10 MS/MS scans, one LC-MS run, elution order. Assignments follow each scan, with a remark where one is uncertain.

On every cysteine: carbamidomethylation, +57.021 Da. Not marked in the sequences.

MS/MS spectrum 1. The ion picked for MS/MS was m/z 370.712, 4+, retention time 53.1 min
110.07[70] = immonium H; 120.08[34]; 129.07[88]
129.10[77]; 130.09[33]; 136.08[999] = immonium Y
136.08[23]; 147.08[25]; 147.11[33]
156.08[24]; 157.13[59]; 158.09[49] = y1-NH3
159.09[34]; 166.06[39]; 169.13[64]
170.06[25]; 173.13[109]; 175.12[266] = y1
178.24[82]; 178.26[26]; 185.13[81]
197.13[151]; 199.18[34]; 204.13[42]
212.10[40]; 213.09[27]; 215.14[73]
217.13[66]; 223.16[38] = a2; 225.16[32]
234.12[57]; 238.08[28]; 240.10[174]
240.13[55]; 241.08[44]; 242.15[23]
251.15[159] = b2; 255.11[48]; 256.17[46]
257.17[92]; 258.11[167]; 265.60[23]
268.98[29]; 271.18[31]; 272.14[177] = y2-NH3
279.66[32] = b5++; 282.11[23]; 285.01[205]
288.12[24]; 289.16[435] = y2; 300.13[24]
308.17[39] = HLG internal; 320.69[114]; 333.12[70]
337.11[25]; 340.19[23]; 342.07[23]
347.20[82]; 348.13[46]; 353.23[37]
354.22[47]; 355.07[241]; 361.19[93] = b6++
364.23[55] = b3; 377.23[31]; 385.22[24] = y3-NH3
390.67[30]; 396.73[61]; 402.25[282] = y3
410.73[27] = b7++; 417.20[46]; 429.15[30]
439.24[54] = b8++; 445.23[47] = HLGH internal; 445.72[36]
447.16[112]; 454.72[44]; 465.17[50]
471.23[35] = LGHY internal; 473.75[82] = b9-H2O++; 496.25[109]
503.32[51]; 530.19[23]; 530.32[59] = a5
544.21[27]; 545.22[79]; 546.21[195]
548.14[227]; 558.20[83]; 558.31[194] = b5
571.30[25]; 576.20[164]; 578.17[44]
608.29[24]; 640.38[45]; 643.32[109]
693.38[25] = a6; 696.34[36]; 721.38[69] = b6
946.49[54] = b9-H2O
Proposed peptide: LHLGHYVGSLINR picked at isotope +1
Confidence: very strong
Other possibilities: n/a
Molecular formula: C67H107N21O17

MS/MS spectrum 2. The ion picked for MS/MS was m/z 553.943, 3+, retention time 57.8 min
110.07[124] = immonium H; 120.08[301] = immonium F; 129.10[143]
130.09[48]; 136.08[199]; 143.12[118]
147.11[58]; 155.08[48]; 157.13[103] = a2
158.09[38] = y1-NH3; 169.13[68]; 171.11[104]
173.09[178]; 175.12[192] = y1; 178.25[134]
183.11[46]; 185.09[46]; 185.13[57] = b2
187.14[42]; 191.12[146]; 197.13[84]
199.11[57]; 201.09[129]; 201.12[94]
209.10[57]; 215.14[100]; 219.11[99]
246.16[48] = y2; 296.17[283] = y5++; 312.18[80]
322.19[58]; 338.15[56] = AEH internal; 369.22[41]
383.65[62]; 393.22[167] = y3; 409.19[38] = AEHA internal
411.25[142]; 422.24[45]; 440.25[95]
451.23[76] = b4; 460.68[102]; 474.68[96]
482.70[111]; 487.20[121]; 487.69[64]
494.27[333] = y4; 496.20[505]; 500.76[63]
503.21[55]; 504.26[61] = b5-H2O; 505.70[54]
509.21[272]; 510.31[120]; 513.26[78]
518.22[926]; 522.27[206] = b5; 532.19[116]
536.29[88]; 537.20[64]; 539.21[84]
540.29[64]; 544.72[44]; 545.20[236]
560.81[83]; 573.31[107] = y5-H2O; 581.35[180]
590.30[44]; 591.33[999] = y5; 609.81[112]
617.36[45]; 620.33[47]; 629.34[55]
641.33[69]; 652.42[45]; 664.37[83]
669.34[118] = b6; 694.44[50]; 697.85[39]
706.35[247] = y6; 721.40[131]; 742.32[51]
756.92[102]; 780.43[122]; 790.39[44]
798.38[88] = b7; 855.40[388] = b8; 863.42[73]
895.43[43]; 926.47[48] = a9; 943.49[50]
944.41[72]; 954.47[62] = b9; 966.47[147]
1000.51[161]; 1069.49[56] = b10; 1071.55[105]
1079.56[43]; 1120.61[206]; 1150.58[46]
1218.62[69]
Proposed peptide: LAEHAFEGVDPTFAR
Confidence: very strong
Other possibilities: n/a
Molecular formula: C75H110N20O23

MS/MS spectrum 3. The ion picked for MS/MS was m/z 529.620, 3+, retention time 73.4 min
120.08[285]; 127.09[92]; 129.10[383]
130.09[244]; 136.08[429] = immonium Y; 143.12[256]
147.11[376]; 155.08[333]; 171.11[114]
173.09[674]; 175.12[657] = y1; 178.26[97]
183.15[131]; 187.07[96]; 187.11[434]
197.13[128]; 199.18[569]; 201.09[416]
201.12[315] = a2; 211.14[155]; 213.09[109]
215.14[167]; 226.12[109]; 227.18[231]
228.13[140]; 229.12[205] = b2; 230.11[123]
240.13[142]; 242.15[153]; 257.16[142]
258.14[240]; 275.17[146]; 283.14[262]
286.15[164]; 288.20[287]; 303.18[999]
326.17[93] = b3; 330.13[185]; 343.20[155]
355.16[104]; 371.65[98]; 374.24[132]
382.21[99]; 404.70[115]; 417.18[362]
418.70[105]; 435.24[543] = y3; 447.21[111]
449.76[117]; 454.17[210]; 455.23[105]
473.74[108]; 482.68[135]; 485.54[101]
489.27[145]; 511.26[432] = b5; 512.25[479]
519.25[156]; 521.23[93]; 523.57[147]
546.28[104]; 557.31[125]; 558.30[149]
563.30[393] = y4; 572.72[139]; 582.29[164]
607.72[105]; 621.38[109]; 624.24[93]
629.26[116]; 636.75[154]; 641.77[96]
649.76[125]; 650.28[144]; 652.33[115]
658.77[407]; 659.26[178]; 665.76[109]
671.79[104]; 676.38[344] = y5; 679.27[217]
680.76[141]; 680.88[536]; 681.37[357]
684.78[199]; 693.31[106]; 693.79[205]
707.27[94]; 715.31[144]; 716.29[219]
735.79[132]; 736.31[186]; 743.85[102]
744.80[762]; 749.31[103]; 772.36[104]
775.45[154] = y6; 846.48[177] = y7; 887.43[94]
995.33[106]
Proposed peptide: VEPGQVEAVLQPYR picked at isotope +2
Confidence: very strong
Other possibilities: n/a
Molecular formula: C71H113N19O22

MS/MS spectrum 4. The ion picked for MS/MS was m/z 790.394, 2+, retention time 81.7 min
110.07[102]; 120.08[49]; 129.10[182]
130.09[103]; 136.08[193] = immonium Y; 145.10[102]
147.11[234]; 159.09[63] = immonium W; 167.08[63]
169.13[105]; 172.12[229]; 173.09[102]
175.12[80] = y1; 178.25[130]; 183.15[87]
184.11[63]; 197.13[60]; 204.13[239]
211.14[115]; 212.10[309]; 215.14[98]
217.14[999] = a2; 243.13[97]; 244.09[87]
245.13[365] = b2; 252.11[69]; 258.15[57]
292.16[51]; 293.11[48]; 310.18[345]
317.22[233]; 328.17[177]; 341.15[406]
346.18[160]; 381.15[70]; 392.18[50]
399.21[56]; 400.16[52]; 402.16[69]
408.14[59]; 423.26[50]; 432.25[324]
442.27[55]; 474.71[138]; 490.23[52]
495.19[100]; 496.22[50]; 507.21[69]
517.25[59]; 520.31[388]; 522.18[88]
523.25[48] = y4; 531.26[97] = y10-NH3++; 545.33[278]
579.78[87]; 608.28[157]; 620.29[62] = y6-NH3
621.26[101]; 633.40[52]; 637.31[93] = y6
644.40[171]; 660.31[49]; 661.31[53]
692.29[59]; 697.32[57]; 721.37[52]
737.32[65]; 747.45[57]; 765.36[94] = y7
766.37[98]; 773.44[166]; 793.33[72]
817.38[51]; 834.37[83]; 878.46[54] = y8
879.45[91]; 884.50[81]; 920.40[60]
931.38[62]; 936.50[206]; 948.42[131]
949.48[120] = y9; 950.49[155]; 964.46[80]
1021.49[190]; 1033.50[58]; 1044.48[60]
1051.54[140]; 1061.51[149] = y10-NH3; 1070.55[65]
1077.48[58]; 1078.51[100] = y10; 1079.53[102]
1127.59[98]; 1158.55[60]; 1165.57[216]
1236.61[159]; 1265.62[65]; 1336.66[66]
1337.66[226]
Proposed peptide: LMAWEALQGGNYAR
Confidence: strong
Other possibilities: n/a
Molecular formula: C70H106N20O20S

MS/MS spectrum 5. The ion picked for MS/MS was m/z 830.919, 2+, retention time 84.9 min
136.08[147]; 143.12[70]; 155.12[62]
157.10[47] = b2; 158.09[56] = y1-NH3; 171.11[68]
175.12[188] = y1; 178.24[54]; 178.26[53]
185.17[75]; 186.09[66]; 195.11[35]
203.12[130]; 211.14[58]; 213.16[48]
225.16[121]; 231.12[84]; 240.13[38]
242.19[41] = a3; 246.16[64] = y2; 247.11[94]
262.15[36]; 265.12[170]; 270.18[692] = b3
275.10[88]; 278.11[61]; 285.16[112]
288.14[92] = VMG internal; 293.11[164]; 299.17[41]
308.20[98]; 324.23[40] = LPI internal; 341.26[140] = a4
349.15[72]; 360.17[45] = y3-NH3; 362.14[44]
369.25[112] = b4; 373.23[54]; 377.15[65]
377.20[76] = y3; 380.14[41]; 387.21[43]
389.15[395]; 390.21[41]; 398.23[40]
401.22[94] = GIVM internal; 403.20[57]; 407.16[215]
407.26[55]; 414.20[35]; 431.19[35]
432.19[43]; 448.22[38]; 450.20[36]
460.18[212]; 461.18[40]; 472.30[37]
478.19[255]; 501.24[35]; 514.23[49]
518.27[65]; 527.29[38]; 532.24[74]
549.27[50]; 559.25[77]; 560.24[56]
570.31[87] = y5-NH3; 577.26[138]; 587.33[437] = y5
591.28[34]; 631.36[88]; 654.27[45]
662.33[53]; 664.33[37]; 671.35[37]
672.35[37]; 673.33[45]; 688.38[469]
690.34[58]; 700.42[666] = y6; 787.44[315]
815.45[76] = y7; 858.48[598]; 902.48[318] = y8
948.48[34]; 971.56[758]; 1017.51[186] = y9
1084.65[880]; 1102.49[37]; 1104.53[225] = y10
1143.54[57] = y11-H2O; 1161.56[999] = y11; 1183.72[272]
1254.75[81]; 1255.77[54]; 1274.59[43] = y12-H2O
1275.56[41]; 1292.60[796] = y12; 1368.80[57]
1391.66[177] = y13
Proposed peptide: VGIVMGSDSDLPIMAR
Confidence: strong
Other possibilities: n/a
Molecular formula: C70H121N19O23S2

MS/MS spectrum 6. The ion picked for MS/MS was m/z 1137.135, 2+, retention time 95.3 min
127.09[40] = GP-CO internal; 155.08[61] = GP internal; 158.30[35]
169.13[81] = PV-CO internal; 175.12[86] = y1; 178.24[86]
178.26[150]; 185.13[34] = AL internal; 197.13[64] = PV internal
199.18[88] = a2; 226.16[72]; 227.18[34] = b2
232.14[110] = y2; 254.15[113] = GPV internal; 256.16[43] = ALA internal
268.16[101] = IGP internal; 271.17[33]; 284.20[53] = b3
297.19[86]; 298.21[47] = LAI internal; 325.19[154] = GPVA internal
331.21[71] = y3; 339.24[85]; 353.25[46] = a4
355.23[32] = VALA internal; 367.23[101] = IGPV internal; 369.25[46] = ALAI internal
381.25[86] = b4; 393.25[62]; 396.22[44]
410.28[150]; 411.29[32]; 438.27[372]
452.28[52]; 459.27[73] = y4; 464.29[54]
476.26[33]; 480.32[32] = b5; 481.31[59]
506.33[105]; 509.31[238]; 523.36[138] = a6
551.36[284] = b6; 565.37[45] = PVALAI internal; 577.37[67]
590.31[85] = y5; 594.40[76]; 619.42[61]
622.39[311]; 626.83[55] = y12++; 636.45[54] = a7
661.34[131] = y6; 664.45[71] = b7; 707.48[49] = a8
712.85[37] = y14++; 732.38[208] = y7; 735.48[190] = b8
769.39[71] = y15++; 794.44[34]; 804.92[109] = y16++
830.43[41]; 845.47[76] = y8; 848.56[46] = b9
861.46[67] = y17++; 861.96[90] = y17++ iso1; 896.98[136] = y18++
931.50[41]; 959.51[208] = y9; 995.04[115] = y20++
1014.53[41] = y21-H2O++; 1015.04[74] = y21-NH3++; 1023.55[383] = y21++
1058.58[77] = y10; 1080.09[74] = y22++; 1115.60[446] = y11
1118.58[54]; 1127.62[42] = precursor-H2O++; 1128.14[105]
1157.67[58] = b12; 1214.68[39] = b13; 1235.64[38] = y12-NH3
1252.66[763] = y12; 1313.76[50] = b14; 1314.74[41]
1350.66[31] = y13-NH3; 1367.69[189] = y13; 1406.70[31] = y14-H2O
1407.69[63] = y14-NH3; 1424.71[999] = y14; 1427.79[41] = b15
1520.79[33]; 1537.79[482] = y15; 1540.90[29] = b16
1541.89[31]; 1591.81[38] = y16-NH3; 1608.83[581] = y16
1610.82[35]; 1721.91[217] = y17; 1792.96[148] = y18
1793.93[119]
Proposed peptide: IIGPVALAIGDHGVNIAAMQVGR picked at isotope +1
Confidence: very strong
Other possibilities: n/a
Molecular formula: C100H170N30O28S

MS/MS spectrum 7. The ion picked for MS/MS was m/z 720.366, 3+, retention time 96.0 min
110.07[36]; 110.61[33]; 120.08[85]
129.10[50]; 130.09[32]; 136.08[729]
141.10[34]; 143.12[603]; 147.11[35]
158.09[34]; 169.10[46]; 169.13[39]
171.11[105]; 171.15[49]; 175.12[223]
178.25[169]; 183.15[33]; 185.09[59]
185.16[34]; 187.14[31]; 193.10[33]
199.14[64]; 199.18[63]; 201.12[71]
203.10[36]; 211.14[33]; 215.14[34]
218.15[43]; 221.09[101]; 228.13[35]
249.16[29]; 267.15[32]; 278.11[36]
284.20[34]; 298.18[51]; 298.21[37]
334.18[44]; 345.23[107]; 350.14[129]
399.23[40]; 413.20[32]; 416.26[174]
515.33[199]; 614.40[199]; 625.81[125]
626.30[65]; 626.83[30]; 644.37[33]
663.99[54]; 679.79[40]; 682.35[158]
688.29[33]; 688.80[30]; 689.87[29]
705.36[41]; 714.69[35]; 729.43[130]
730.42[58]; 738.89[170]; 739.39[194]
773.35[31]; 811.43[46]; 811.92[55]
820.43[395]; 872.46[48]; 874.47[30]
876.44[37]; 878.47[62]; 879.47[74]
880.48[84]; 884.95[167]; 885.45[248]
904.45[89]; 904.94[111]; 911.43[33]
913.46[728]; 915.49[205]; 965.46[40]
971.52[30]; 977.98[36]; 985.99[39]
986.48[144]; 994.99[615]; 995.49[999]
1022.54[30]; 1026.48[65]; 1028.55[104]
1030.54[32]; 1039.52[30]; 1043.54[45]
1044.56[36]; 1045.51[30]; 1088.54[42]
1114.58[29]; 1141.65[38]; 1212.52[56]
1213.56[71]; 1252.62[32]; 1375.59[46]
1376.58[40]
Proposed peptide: no reliable match

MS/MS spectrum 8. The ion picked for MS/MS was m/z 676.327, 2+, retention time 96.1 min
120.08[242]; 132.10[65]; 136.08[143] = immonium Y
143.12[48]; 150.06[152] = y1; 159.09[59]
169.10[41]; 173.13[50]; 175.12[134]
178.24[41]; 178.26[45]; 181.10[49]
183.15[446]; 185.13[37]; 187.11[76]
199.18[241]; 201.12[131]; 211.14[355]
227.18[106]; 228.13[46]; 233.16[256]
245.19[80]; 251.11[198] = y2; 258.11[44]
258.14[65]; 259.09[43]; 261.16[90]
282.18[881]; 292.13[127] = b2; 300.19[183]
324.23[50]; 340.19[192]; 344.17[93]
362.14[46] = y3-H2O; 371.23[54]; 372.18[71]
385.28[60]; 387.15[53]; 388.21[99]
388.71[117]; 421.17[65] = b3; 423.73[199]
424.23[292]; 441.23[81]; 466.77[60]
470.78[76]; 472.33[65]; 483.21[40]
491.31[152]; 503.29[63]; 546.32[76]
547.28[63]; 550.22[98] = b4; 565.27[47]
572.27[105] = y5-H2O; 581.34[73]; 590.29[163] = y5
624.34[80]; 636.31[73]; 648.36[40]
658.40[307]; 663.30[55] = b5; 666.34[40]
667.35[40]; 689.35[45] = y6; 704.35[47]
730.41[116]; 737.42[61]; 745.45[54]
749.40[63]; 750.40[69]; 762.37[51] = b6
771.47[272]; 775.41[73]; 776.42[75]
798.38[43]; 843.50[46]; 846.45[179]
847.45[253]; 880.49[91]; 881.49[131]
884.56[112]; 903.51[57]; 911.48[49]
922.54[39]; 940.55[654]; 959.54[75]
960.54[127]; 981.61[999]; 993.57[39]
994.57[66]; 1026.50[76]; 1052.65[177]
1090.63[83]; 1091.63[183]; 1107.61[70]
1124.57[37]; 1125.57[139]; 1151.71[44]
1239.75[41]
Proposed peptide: YQEEIVPLETM
Confidence: strong
Other possibilities: n/a
Molecular formula: C60H94N12O21S

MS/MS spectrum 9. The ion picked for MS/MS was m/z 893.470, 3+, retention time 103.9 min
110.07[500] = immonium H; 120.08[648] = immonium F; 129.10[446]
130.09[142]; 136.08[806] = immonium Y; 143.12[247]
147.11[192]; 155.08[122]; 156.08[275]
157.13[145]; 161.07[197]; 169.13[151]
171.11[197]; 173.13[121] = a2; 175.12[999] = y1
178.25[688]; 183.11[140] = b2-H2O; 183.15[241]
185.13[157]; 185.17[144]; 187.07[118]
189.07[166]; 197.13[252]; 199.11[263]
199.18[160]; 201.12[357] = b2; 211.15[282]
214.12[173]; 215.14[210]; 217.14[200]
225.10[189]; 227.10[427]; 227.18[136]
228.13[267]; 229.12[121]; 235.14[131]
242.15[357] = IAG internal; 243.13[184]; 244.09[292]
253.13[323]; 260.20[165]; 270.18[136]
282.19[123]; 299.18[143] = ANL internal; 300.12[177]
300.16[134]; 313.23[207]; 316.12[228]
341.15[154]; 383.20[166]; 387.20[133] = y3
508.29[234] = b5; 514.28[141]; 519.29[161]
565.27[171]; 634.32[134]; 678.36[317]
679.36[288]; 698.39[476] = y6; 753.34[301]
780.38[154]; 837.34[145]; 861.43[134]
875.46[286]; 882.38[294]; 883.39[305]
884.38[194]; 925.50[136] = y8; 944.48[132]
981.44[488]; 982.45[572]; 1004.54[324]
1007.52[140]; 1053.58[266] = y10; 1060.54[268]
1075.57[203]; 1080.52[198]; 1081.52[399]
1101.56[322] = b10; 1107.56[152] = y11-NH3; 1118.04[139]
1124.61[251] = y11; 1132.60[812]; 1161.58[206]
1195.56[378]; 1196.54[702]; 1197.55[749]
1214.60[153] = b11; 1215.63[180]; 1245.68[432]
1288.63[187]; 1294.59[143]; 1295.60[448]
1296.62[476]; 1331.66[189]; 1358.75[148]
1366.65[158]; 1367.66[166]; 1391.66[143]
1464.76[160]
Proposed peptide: LSGHLPGEYFIPEIAGANLPLTPDR picked at isotope +1
Confidence: moderate
Other possibilities: n/a

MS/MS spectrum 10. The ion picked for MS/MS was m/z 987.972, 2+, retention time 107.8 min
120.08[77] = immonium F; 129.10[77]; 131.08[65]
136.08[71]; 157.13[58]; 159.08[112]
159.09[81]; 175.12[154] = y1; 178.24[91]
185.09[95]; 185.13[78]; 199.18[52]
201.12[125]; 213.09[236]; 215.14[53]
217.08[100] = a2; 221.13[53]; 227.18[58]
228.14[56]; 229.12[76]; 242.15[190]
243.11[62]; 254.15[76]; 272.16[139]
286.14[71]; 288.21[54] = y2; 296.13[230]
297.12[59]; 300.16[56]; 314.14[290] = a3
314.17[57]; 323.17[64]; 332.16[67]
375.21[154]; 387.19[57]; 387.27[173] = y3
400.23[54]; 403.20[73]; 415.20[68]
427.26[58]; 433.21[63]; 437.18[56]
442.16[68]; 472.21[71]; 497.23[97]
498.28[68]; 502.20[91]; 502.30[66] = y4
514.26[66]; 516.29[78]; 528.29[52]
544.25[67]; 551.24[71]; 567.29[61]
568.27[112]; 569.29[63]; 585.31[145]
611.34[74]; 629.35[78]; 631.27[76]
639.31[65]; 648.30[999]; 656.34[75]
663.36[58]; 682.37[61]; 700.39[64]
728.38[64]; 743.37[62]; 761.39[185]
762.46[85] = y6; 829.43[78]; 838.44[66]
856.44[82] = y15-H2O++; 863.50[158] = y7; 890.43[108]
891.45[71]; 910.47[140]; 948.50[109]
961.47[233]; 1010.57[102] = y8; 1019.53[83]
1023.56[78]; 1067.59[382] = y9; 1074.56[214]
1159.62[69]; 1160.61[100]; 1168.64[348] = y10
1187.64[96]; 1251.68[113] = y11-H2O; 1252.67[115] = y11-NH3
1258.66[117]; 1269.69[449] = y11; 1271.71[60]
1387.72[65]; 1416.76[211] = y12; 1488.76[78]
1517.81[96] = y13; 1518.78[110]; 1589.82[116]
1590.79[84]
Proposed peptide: DEPDTFTTGFTFLDVLR picked at isotope +1
Confidence: strong
Other possibilities: n/a
Molecular formula: C90H132N20O30

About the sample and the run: The biological material was derived from Moorella thermoacetica ATCC 39073. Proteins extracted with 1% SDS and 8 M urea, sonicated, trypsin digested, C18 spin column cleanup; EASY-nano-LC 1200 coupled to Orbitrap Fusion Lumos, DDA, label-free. The digesting enzyme was trypsin. Fragment spectra were generated by HCD and measured on Orbitrap Fusion Lumos.